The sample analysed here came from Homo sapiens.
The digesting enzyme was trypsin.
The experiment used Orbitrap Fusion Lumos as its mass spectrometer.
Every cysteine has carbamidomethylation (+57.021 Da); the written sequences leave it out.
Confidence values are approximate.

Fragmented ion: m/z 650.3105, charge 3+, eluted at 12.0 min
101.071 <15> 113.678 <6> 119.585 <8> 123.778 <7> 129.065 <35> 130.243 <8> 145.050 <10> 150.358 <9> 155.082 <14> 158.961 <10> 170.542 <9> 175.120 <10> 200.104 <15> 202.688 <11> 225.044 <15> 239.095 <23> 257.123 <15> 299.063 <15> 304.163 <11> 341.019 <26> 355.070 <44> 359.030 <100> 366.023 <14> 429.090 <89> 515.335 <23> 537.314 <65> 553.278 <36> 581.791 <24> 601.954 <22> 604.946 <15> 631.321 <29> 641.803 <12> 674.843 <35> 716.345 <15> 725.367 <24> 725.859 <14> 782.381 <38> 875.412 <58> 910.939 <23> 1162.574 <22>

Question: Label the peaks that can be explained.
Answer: 175.120 (y1 +R), 304.163 (y2 +E), 1162.574 (y10), 581.791 (y10++), 631.321 (y11++ +V), 674.843 (y12++ +S), 725.367 (y13++ +T), 782.381 (y14++ +N), 875.412 (y16++ +GE), 910.939 (y17++ +A), 129.065 (b2 +GA), 200.104 (b3 +A), 257.123 (b4 +G), 101.071 (a2)

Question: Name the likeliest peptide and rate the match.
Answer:
1. GAAGENTSVSAGEEKKEER 0.99